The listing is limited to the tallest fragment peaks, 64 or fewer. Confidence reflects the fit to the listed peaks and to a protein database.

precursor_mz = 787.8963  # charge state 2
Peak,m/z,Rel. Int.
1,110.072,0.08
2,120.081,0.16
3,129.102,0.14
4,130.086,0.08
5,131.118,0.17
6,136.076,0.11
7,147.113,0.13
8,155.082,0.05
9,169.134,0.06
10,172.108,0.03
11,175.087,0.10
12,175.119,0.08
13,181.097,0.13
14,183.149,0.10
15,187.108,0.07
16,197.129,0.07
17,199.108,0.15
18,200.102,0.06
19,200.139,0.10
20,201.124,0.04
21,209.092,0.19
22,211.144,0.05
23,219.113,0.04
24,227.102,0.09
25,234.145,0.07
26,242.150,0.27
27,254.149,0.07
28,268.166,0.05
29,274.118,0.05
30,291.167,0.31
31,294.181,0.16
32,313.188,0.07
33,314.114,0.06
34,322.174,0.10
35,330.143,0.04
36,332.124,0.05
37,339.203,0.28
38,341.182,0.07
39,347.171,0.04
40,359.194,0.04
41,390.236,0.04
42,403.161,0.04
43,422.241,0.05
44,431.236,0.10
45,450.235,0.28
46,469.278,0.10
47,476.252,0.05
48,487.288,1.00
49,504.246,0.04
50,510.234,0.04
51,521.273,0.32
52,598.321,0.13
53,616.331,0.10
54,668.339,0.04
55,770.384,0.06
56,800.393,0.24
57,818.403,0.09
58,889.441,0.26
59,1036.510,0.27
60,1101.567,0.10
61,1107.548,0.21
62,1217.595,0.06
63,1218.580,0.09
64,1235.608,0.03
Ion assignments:
487.288,y5+
521.273,b5-H2O+
291.167,y3+
450.235,b4-H2O+
339.203,internal PIQ
1036.510,y9+
242.150,internal IQ
889.441,y8+
800.393,y7-H2O+
1107.548,y10+
209.092,b2-H2O+
120.081,imm. F
199.108,a2+
129.102,y1-H2O+
598.321,y6-H2O+
147.113,y1+
616.331,y6+
322.174,b3-H2O+
183.149,internal PI-CO
469.278,y5-H2O+
818.403,y7+
227.102,b2+
1218.580,y11-NH3+
130.086,y1-NH3+
341.182,internal PVGS
254.149,internal PVG
234.145,y2+
197.129,internal PV
313.188,internal IQA
169.134,internal PV-CO
1217.595,y11-H2O+
314.114,internal W(ox)E-H2O
200.102,internal QA
274.118,internal AW(ox)
332.124,internal W(ox)E
211.144,internal PI
403.161,internal AW(ox)E
390.236,y4+
219.113,internal AF
347.171,internal QAF
668.339,b6-H2O+
172.108,internal QA-CO
1235.608,y11+
Best hit: EPIQAFAW(ox)EPVGSK [90%]
Mods: oxidation on W8
Precursor error: +0.2 ppm
Bonds covered: 12 of 13
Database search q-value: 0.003
From protein: Eukaryotic translation initiation factor 3 subunit B (LOC118264488, A0A2H1VIP1)
Position in protein: 448-461
Protein's organism: Spodoptera frugiperda
Precursor neutral mass: 1573.778 Da

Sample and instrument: The study's record names Spodoptera frugiperda and Trichoplusia ni. Recorded for this sample: strain: Sf21; material: cells; extract: tryptic peptides, high pH reversed-phase prefractionated; method: MaxQuant Andromeda peak list, HCD FTMS. Proteins were proteolysed with trypsin. Processing: isotope clusters collapsed and converted to charge 1; other peaks left as measured.